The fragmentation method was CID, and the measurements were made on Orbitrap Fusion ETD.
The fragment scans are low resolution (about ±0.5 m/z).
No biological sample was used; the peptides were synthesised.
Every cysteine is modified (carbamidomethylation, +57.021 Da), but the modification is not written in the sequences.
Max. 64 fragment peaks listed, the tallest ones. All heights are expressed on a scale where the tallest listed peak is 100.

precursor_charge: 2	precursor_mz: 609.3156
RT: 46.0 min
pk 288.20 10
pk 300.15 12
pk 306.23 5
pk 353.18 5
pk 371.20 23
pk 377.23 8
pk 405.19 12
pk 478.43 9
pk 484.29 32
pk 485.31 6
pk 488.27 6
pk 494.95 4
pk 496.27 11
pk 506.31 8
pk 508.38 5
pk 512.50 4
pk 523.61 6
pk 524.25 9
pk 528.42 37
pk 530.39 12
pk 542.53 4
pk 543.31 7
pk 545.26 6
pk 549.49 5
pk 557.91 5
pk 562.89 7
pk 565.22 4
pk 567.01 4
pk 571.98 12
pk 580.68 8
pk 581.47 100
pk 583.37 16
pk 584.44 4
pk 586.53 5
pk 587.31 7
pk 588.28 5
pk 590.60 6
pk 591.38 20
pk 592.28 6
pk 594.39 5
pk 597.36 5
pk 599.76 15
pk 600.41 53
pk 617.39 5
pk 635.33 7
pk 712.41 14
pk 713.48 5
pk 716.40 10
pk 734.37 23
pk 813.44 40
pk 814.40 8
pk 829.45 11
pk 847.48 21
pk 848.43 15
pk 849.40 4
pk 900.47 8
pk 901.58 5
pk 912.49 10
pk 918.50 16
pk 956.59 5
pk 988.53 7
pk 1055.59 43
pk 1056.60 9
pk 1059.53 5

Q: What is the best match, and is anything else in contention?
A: ASFVTEVLAHSG [confident, 99%]

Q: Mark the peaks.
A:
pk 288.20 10 [b3-H2O]
pk 300.15 12 [y3]
pk 306.23 5 [b3]
pk 353.18 5 [y4-H2O]
pk 371.20 23 [y4]
pk 377.23 8 [a4]
pk 405.19 12 [b4]
pk 478.43 9 [?]
pk 484.29 32 [y5]
pk 485.31 6 [y5 iso1]
pk 488.27 6 [b5-H2O]
pk 494.95 4 [?]
pk 496.27 11 [?]
pk 506.31 8 [b5]
pk 508.38 5 [?]
pk 512.50 4 [?]
pk 523.61 6 [?]
pk 524.25 9 [?]
pk 528.42 37 [b10 2+]
pk 530.39 12 [y10 2+]
pk 542.53 4 [?]
pk 543.31 7 [?]
pk 545.26 6 [?]
pk 549.49 5 [?]
pk 557.91 5 [?]
pk 562.89 7 [?]
pk 565.22 4 [?]
pk 567.01 4 [?]
pk 571.98 12 [b11 2+]
pk 580.68 8 [?]
pk 581.47 100 [?]
pk 583.37 16 [y6]
pk 584.44 4 [y6 iso1]
pk 586.53 5 [?]
pk 587.31 7 [?]
pk 588.28 5 [?]
pk 590.60 6 [?]
pk 591.38 20 [?]
pk 592.28 6 [?]
pk 594.39 5 [?]
pk 597.36 5 [?]
pk 599.76 15 [?]
pk 600.41 53 [prec-H2O 2+]
pk 617.39 5 [b6-H2O]
pk 635.33 7 [b6]
pk 712.41 14 [y7]
pk 713.48 5 [y7 iso1]
pk 716.40 10 [b7-H2O]
pk 734.37 23 [b7]
pk 813.44 40 [y8]
pk 814.40 8 [y8 iso1]
pk 829.45 11 [b8-H2O]
pk 847.48 21 [b8]
pk 848.43 15 [?]
pk 849.40 4 [?]
pk 900.47 8 [b9-H2O]
pk 901.58 5 [b9-H2O iso1]
pk 912.49 10 [y9]
pk 918.50 16 [b9]
pk 956.59 5 [?]
pk 988.53 7 [?]
pk 1055.59 43 [b10]
pk 1056.60 9 [b10 iso1]
pk 1059.53 5 [y10]

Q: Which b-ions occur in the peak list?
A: b3, b4, b5, b6, b7, b8, b9, b10 and b11.